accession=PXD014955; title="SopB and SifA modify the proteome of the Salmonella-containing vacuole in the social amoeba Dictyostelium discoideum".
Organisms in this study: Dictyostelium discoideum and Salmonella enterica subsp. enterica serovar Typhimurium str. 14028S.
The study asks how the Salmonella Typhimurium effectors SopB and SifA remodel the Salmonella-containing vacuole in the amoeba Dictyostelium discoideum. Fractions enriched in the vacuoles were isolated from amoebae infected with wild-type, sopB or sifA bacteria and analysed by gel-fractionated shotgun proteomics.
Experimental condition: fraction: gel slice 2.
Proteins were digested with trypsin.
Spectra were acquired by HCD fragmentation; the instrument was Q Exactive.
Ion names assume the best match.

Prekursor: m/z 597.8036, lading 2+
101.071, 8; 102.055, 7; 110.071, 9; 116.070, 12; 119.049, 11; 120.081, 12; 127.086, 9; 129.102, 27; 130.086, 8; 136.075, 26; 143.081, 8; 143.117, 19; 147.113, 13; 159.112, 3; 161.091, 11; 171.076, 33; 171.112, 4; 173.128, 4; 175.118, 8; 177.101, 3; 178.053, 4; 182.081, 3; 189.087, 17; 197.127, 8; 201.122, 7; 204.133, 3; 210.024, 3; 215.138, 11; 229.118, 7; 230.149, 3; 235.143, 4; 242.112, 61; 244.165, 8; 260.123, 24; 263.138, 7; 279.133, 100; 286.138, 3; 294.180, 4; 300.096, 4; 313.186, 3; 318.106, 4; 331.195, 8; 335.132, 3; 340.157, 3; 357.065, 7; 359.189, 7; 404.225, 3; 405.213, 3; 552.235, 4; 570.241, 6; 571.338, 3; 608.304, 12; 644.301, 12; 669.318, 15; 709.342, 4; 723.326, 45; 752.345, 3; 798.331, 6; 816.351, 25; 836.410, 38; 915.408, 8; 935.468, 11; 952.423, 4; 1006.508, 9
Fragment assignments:
  147.11 y1
  294.18 y2
  608.30 y5
  723.33 y6
  836.41 y7
  935.47 y8
  1006.51 y9
  189.09 b2
  260.12 b3
  359.19 b4
  129.10 y1-H2O
  130.09 y1-NH3
  404.23 y3-H2O
  405.21 y3-NH3
  171.08 b2-H2O
  242.11 b3-H2O
  161.09 a2
  331.20 a4
  143.12 AV-CO internal
  171.11 AV internal
  201.12 LN[Deamidated]-CO internal
  229.12 LN[Deamidated] internal
  286.14 LN[Deamidated]G internal
  101.07 immonium Q
  102.06 immonium E
  120.08 immonium F
Sequence: STAVLN[Deamidated]GEQFK
Match confidence: confident, 99%
Alternative assignments: none in contention
PTMs: deamidation on N6; Molecular formula: C52H83N13O19; Share of listed intensity explained: 53%; Backbone bonds with an ion: 7 of 10; Protein match: Delta 9 fatty acid desaturase (DDB_G0273105, Q556T4); Location: 146-156; Protein's organism: Dictyostelium discoideum